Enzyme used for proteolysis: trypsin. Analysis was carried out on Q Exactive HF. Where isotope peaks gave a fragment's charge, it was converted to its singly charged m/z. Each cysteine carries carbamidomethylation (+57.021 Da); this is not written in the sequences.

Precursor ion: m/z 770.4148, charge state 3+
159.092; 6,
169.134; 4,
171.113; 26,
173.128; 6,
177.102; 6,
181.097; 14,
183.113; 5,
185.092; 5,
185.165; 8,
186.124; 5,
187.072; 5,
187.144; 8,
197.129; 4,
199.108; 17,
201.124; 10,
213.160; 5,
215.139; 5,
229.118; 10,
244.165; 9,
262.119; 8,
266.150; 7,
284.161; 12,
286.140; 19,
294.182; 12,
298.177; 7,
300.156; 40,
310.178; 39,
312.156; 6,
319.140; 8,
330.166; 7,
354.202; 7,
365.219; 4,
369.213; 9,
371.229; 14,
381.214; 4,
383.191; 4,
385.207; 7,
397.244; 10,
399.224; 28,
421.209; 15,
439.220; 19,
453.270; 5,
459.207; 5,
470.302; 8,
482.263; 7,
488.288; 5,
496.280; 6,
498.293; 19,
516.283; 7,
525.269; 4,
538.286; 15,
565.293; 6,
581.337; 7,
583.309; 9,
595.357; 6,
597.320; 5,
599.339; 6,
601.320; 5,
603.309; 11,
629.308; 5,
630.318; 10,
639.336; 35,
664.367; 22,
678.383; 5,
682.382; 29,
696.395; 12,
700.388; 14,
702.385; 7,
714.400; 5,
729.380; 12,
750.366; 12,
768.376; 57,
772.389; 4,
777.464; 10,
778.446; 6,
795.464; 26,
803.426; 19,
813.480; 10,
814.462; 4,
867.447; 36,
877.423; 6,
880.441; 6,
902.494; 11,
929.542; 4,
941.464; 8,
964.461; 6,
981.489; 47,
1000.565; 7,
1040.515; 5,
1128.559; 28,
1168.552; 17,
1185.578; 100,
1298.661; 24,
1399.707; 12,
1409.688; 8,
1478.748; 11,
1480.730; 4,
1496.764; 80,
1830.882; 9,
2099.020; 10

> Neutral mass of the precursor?
Using (m/z − 1.00728) × 3, the mass is 2308.223 Da.

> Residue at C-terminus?
It is lysine (K).

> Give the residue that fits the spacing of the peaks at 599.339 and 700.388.
Gap 101.049: threonine (T), residue mass 101.048.

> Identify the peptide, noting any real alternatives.
LGEVVTTIPTIGFNVETVEYK
ID confidence: 0.99
Competing matches: n/a

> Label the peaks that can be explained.
1185.58	y10
1496.76	y13
768.38	y6
981.49	y8
300.16	b3
310.18	y2
867.45	y7
639.34	y5
682.38	b7-H2O
1128.56	y9
399.22	b4
171.11	b2
795.46	b8-H2O
1298.66	y11
498.29	b5
286.14	internal GEV
439.22	y3
199.11	internal PT
1168.55	y10-NH3
421.21	y3-H2O
538.29	y4
371.23	a4
181.10	internal PT-H2O
700.39	b7
750.37	y6-H2O
1399.71	y12
1478.75	y13-H2O
201.12	internal VT
229.12	internal EV
369.21	internal PTIG
187.14	internal TI-CO
262.12	internal FN
319.14	internal GFN
330.17	internal VET
516.28	internal PTIGF
385.21	internal GEVV
173.13	internal VT-CO
599.34	b6
964.46	y8-NH3
312.16	internal VET-H2O
187.07	internal GE
183.11	internal VT-H2O
459.21	internal ETVE
215.14	internal TI
197.13	internal TI-H2O
381.21	b4-H2O

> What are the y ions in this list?
y2, y3, y4, y5, y6, y7, y8, y9, y10, y11, y12 and y13.

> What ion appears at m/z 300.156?
The identity of the m/z 300.156 peak is b3: the first 3 residues (LGE), charge 1+.

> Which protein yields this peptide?
ADP-ribosylation factor (SMACR_01609, A0A8S9A3R3), residues 42 to 62.